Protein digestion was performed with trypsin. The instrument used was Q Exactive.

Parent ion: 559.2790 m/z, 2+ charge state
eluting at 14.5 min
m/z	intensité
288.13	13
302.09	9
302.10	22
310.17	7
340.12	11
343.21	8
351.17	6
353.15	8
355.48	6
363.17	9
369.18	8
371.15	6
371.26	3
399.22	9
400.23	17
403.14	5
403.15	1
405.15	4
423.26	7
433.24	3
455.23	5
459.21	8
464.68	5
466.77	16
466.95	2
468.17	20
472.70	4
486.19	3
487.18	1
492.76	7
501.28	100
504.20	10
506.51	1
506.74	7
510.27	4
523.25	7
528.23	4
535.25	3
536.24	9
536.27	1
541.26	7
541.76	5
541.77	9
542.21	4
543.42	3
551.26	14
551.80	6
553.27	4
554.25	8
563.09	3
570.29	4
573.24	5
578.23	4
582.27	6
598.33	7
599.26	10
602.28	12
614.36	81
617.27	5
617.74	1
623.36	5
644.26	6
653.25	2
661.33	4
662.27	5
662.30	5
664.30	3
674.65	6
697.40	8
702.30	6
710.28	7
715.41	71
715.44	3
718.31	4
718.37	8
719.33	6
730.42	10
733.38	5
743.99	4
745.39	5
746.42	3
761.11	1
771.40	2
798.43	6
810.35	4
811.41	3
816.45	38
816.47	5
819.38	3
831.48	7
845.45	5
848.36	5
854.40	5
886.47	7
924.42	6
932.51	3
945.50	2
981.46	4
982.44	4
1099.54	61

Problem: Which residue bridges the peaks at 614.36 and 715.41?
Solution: Between the peaks lies a gap of 101.05, matching threonine (T), for which the residue mass is 101.05.

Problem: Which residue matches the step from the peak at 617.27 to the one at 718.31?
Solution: Observed 101.04, residue mass 101.05, matched to threonine (T).

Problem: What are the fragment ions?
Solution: 343.21 y3; 400.23 y4; 501.28 y5; 614.36 y6; 715.41 y7; 816.47 y8; 945.50 y9; 302.10 b3; 403.14 b4; 504.20 b5; 617.27 b6; 718.31 b7; 697.40 y7-18; 492.76 y10-18^2; 486.19 b5-18; 599.26 b6-18

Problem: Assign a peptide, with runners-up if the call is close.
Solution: DGETTLTGAPR
Estimated confidence: 99%

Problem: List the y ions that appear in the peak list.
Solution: y3, y4, y5, y6, y7, y8 and y9.

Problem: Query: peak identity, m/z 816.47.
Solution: It is y8 at m/z 816.47: the last 8 residues (TTLTGAPR), charge 1+.

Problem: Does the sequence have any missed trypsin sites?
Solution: There are none.